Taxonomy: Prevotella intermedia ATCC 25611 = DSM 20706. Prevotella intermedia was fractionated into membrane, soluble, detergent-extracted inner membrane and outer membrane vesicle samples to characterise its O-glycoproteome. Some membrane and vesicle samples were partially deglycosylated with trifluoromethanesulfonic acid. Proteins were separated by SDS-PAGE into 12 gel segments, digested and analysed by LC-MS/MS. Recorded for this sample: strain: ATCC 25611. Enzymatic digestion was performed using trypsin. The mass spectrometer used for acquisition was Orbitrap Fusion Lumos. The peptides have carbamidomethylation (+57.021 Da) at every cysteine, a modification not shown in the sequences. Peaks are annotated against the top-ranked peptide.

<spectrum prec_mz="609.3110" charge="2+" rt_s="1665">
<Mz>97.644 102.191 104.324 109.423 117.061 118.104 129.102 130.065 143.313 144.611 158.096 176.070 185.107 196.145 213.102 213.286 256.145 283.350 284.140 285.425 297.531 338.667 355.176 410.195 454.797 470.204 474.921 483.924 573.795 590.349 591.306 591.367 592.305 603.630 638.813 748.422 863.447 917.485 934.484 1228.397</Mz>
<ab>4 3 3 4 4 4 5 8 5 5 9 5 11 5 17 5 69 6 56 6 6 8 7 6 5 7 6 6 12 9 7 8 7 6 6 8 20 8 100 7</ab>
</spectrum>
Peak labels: no ion series assigned
Peptide candidates: none found